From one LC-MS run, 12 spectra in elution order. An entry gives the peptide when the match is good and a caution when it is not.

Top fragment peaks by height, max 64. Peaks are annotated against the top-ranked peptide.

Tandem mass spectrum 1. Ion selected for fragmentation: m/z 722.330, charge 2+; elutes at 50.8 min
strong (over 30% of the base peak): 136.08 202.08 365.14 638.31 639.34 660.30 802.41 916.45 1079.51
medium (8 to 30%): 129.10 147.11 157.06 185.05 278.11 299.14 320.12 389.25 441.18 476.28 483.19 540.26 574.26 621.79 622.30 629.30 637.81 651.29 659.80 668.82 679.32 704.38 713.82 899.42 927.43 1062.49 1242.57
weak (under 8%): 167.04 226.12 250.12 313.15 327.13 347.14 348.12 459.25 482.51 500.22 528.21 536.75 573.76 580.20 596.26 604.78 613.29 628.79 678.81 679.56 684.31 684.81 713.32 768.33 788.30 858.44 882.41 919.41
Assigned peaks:
m/z 129.10: y1-H2O
m/z 136.08: immonium Y
m/z 147.11: y1
m/z 185.05: b2-NH3
m/z 202.08: b2
m/z 250.12: internal NY-CO
m/z 278.11: internal NY
m/z 299.14: internal YY-CO
m/z 327.13: internal YY
m/z 347.14: b3-H2O
m/z 348.12: b3-NH3
m/z 365.14: b3
m/z 389.25: y3
m/z 441.18: internal NYY
m/z 459.25: y4-NH3
m/z 476.28: y4
m/z 500.22: a4
m/z 528.21: b4
m/z 540.26: y8++
m/z 621.79: y9++
m/z 622.30: y9++ 13C
m/z 639.34: y5
m/z 678.81: y10++
m/z 713.32: prec-H2O++
m/z 713.82: prec-NH3++
m/z 802.41: y6
m/z 899.42: y7-NH3
m/z 916.45: y7
m/z 1062.49: y8-NH3
m/z 1079.51: y8
m/z 1242.57: y9
Peptide call: SNYYNYYSNKK
Probability correct: 99%
Other possibilities: none
Explained intensity: 66% | From protein: Cytidylate kinase-like family protein (WMQ36_10610, A0ABV1D4T7) | Organism: Enterocloster hominis | Neutral mass: 1442.645 Da | Order not fixed by the main ion series: N9-K10

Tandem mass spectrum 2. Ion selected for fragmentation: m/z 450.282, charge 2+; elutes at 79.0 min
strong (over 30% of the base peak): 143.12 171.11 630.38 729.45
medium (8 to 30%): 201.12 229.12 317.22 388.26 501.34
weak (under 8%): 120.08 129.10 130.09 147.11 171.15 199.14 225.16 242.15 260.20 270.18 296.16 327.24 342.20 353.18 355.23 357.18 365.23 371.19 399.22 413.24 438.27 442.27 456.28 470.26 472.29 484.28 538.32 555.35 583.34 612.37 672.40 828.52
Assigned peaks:
m/z 129.10: y1-H2O
m/z 130.09: y1-NH3
m/z 143.12: a2
m/z 147.11: y1
m/z 171.11: b2
m/z 171.15: internal VV-CO
m/z 199.14: internal VV
m/z 201.12: internal VE-CO
m/z 229.12: internal VE
m/z 242.15: internal LAG
m/z 260.20: y2
m/z 270.18: b3
m/z 317.22: y3
m/z 342.20: internal VEL
m/z 355.23: internal LAGI
m/z 365.23: y7++
m/z 371.19: internal ELAG
m/z 388.26: y4
m/z 399.22: b4
m/z 413.24: internal VELA
m/z 501.34: y5
m/z 555.35: a6
m/z 583.34: b6
m/z 612.37: y6-H2O
m/z 630.38: y6
m/z 729.45: y7
m/z 828.52: y8
Peptide call: AVVELAGIK
Probability correct: 99%
Other possibilities: none
Explained intensity: 93% | From protein: Small ribosomal subunit protein uS5 (rpsE, C0CVH0) | Organism: [Clostridium] asparagiforme | Neutral mass: 898.549 Da | Order not fixed by the main ion series: none

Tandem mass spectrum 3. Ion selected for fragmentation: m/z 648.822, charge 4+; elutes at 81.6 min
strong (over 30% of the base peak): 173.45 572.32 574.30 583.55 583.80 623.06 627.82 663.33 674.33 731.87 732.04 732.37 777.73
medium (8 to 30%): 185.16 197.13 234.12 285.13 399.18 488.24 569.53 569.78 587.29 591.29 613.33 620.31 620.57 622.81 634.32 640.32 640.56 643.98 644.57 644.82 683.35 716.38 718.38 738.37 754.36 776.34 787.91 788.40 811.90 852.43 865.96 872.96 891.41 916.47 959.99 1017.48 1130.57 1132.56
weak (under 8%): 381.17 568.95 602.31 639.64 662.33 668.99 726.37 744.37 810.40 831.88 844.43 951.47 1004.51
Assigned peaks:
m/z 234.12: a2
m/z 285.13: internal FH
m/z 381.17: b3-H2O
m/z 399.18: b3
m/z 488.24: y14+++
m/z 572.32: y6
m/z 583.55: y21++++
m/z 583.80: y21++++ 13C
m/z 620.31: y22++++
m/z 620.57: y22++++ 13C
m/z 627.82: y12++
m/z 634.32: b10++
m/z 644.57: prec-NH3++++
m/z 644.82: prec-NH3++++ 13C
m/z 663.33: y13++
m/z 674.33: b17+++
m/z 731.87: y14++
m/z 732.04: y20+++
m/z 732.37: y20+++ 13C
m/z 776.34: b6
m/z 777.73: y21+++
m/z 788.40: y15++
m/z 852.43: y16++
m/z 1017.48: b8
m/z 1130.57: b9
Peptide call: NFHFETIQLHAGQERPDPATGAR
Probability correct: 90%
Other possibilities: none
Explained intensity: 61% | From protein: O-acetylhomoserine aminocarboxypropyltransferase/cysteine synthase (CLOSTASPAR_00332, C0CTN4) | Organism: [Clostridium] asparagiforme | Neutral mass: 2591.259 Da | Order not fixed by the main ion series: F4-T6, G12-D17, P18-R23

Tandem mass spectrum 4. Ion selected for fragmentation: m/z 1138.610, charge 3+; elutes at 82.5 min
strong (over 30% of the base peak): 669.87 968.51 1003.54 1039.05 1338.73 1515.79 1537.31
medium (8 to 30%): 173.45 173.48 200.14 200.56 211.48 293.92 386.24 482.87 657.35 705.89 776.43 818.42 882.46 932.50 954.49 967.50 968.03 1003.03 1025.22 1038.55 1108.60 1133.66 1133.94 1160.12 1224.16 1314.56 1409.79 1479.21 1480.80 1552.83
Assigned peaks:
m/z 200.14: y2-H2O
m/z 386.24: y4
m/z 657.35: y7
m/z 669.87: y13++
m/z 776.43: y16++
m/z 882.46: b17++
m/z 967.50: b19++
m/z 968.51: b10
m/z 1003.03: b20++
m/z 1038.55: b21++
m/z 1039.05: b21++ 13C
m/z 1338.73: y13
m/z 1409.79: y14
m/z 1480.80: y15
Peptide call: AAAKPAEETVKPVVNEEVAAAPVEEVKAEAPAAK
Probability correct: 60%
Other possibilities: something else - 40%
Neutral mass: 3412.808 Da

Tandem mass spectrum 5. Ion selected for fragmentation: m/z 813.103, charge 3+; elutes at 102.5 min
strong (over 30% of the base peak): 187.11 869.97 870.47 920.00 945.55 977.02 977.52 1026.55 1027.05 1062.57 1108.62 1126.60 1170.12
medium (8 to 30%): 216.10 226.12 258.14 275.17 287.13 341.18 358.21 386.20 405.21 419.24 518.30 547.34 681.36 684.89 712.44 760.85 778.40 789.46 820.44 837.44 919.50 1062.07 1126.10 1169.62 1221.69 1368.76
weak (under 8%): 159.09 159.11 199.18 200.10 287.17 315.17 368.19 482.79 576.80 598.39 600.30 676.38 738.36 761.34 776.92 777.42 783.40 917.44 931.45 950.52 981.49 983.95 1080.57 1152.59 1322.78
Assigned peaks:
m/z 159.11: a2
m/z 187.11: b2
m/z 200.10: internal GAA
m/z 216.10: internal SGA
m/z 226.12: b3-H2O
m/z 258.14: y3-NH3
m/z 275.17: y3
m/z 287.13: internal SGAA
m/z 287.17: a4
m/z 315.17: b4
m/z 358.21: a5
m/z 368.19: b5-H2O
m/z 386.20: b5
m/z 598.39: y6
m/z 600.30: b7
m/z 681.36: b8-H2O
m/z 712.44: y7
m/z 776.92: y14++
m/z 777.42: y14++ 13C
m/z 820.44: y15++
m/z 869.97: y16++
m/z 870.47: y16++ 13C
m/z 919.50: y17++
m/z 920.00: y17++ 13C
m/z 977.02: y18++
m/z 977.52: y18++ 13C
m/z 1026.55: y19++
m/z 1027.05: y19++ 13C
m/z 1062.07: y20++
m/z 1062.57: y20++ 13C
m/z 1126.10: y22++
m/z 1126.60: y22++ 13C
m/z 1169.62: y23++
m/z 1170.12: y23++ 13C
Peptide call: VSGAAVDVVSTEPIREDNPLLGAK
Probability correct: 99%
Other possibilities: none
Explained intensity: 72% | Neutral mass: 2436.287 Da | Order not fixed by the main ion series: G3-A4, T11-D17, P19-L21, G22-K24

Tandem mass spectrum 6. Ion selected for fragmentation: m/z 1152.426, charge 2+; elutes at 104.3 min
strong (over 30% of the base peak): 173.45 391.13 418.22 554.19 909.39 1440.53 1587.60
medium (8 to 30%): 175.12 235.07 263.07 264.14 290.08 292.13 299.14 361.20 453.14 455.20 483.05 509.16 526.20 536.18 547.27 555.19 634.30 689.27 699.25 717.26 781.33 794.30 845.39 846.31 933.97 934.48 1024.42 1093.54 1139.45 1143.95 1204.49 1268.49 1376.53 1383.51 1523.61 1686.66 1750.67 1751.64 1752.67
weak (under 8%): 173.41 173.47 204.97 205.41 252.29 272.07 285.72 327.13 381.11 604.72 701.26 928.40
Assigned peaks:
m/z 175.12: y1
m/z 235.07: a2
m/z 263.07: b2
m/z 264.14: internal QY-CO
m/z 290.08: internal C[+58.0055]Q
m/z 292.13: internal QY
m/z 299.14: internal YY-CO
m/z 327.13: internal YY
m/z 361.20: y2
m/z 391.13: b3
m/z 418.22: y3
m/z 453.14: internal C[+58.0055]QY
m/z 455.20: internal QYY
m/z 526.20: a4
m/z 536.18: b4-H2O
m/z 547.27: y4
m/z 554.19: b4
m/z 634.30: y5
m/z 699.25: b5-H2O
m/z 717.26: b5
m/z 781.33: y6
m/z 794.30: y14++
m/z 845.39: y8-CH4SO
m/z 846.31: b6-H2O
m/z 909.39: y8
m/z 1024.42: y9
m/z 1139.45: y10
m/z 1204.49: y11-CH4SO
m/z 1268.49: y11
m/z 1376.53: y13-CH4SO
m/z 1383.51: y12
m/z 1440.53: y13
m/z 1523.61: y14-CH4SO
m/z 1587.60: y14
m/z 1686.66: y15-CH4SO
m/z 1750.67: y15
Peptide call: TC[+58.0055]QYYFGDEDDGAM[+15.9949]SEGWR
Probability correct: 90%
Other possibilities: none
From protein: Cell wall-binding repeat protein (CLOSTASPAR_06705, C0DBP8) | Organism: [Clostridium] asparagiforme | Neutral mass: 2302.837 Da

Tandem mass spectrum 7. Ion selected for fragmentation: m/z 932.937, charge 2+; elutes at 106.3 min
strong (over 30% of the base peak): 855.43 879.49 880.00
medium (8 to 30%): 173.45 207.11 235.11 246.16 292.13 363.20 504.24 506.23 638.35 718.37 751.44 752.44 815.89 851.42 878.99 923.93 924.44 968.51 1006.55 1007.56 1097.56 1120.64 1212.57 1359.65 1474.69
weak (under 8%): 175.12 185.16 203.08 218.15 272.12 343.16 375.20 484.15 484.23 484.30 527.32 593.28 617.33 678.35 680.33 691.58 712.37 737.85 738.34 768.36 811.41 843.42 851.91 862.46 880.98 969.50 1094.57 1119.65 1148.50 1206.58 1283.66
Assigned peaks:
m/z 175.12: y1
m/z 207.11: a2
m/z 235.11: b2
m/z 246.16: y2
m/z 272.12: internal GVD
m/z 292.13: b3
m/z 343.16: internal AGVD
m/z 375.20: y3
m/z 504.24: y4
m/z 506.23: b5
m/z 617.33: y5
m/z 680.33: y11++
m/z 718.37: y6
m/z 737.85: y12++
m/z 815.89: y14++
m/z 851.42: y15++
m/z 855.43: y7
m/z 923.93: prec-H2O++
m/z 924.44: prec-NH3++
m/z 968.51: y8
m/z 1097.56: y9
m/z 1212.57: y10
m/z 1359.65: y11
m/z 1474.69: y12
Peptide call: YAGVDFDEIHTLEEAR
Probability correct: 99%
Other possibilities: none
Explained intensity: 46% | From protein: Lysine--tRNA ligase (lysS, A0ABV2FU65) | Organism: Enterocloster citroniae | Neutral mass: 1863.859 Da | Order not fixed by the main ion series: none

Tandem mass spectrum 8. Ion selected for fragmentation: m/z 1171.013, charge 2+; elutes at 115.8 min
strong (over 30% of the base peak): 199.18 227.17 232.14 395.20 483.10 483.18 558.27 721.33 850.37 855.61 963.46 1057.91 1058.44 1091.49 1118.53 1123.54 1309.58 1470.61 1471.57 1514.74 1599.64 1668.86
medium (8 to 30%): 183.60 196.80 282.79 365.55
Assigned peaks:
m/z 199.18: a2
m/z 227.17: b2
m/z 232.14: y2
m/z 395.20: y3
m/z 558.27: y4
m/z 721.33: y5
m/z 850.37: y6
m/z 963.46: y7
m/z 1057.91: y18++
m/z 1309.58: y11
m/z 1470.61: y12
m/z 1599.64: y13
Peptide call: LILGTDEEC[+58.0055]GSSDIEYYYGR
Probability correct: 90%
Other possibilities: none
From protein: Dipeptidase PepV (pepV, A0ABV1DE02) | Organism: Enterocloster hominis | Neutral mass: 2340.011 Da

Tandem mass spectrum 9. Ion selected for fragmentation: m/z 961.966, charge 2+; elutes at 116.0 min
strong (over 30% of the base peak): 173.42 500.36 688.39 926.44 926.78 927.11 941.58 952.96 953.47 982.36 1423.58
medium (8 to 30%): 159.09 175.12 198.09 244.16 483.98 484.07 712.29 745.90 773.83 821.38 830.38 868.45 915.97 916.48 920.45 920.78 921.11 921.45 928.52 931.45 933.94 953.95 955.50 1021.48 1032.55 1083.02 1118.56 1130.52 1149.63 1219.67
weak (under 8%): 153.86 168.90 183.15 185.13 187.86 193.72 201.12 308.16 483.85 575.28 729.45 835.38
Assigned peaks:
m/z 175.12: y1
m/z 500.36: y4
m/z 688.39: y11++
m/z 712.29: b12++
m/z 745.90: y12++
m/z 941.58: y8
m/z 952.96: prec-H2O++
m/z 953.47: prec-H2O++ 13C
m/z 982.36: b8
m/z 1219.67: y10
m/z 1423.58: b12
Peptide call: C[+58.0055]AAEDRYDLVNDILVR
Probability correct: 90%
Other possibilities: none
Neutral mass: 1921.917 Da

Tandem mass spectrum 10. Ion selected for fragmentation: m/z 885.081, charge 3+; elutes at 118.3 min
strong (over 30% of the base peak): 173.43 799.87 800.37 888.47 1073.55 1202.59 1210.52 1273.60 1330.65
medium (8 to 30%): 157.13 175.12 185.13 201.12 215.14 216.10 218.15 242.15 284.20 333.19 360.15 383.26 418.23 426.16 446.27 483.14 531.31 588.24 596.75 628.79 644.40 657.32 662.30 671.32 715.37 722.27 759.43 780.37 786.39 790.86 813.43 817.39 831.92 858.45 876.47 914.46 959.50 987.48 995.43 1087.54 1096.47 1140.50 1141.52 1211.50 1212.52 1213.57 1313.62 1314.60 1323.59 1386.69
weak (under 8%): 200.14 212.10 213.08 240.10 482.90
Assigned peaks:
m/z 157.13: internal LA-CO
m/z 185.13: internal LA
m/z 200.14: b2
m/z 201.12: y2-NH3
m/z 216.10: internal TN
m/z 218.15: y2
m/z 242.15: internal IQ
m/z 418.23: y4
m/z 531.31: y5
m/z 596.75: b11-H2O++
m/z 644.40: y6
m/z 657.32: y12-NH3++
m/z 662.30: b12++
m/z 722.27: b6
m/z 759.43: y7
m/z 790.86: b14++
m/z 888.47: y8
m/z 959.50: y9
m/z 995.43: b9
m/z 1073.55: y10
m/z 1096.47: b10
m/z 1202.59: y11
m/z 1210.52: b11
m/z 1313.62: y12-NH3
m/z 1323.59: b12
m/z 1330.65: y12
Peptide call: AKDC[+58.0055]VM[+15.9949]TTATNIQENAEDILAEAK
Probability correct: 90%
Other possibilities: none
From protein: 3-isopropylmalate dehydratase small subunit (ABID13_003071, A0A3E2VMK4) | Organism: Enterocloster citroniae | Neutral mass: 2652.221 Da

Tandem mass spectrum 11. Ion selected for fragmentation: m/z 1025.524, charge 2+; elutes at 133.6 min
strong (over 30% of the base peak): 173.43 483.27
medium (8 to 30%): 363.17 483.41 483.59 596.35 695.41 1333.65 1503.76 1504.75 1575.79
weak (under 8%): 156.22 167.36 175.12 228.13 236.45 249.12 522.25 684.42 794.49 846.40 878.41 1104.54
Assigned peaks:
m/z 175.12: y1
m/z 228.13: internal NL
m/z 249.12: b2
m/z 363.17: b3
m/z 483.27: y4
m/z 596.35: y5
m/z 695.41: y6
m/z 794.49: y7
m/z 878.41: b8
m/z 1333.65: y11
m/z 1503.76: y13
Peptide call: TFNLAGLC[+58.0055]QSYVVIPNPR
Probability correct: 90%
Other possibilities: none
From protein: cysteine-S-conjugate beta-lyase (CLOSTASPAR_02588, C0D007) | Organism: [Clostridium] asparagiforme | Neutral mass: 2049.033 Da

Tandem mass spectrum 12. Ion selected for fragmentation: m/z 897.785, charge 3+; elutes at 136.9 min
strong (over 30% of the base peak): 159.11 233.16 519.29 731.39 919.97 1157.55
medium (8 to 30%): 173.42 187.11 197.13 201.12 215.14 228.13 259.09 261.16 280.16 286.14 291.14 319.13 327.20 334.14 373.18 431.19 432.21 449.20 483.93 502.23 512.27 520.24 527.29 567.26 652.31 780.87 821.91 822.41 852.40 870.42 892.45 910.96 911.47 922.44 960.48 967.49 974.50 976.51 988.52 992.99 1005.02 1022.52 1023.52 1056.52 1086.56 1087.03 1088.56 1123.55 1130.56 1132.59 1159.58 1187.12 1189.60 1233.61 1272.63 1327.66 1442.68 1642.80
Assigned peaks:
m/z 159.11: a2
m/z 187.11: b2
m/z 197.13: internal PV
m/z 201.12: y2-NH3
m/z 215.14: internal LT
m/z 286.14: internal DGL
m/z 334.14: internal FDA
m/z 431.19: b4-H2O
m/z 449.20: b4
m/z 502.23: b5-H2O
m/z 512.27: internal PVTVD
m/z 520.24: b5
m/z 527.29: y5
m/z 821.91: y15++
m/z 822.41: y15++ 13C
m/z 870.42: y8
m/z 910.96: y17-H2O++
m/z 911.47: y17-H2O++ 13C
m/z 919.97: y17++
m/z 967.49: y18-H2O++
m/z 976.51: y18++
m/z 1005.02: y19++
m/z 1056.52: y9
m/z 1086.56: y20++
m/z 1157.55: y10
m/z 1327.66: y12
m/z 1442.68: y13
m/z 1642.80: y15
Peptide call: SVFDAYGLPVTVDGLTWDEVHTAAK
Probability correct: 99%
Other possibilities: none
Explained intensity: 48% | Neutral mass: 2690.333 Da | Order not fixed by the main ion series: S1-V2, F3-D4, P9-V10, T11-V12, G14-L15, D18-V20, H21-K25

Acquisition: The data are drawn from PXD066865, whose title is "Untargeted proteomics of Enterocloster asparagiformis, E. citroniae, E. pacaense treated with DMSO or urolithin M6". The sample: material: cell lysate; treatment: vehicle (DMSO); time: 4 h. Protease for the digest: trypsin. The measurements were made on Orbitrap Fusion.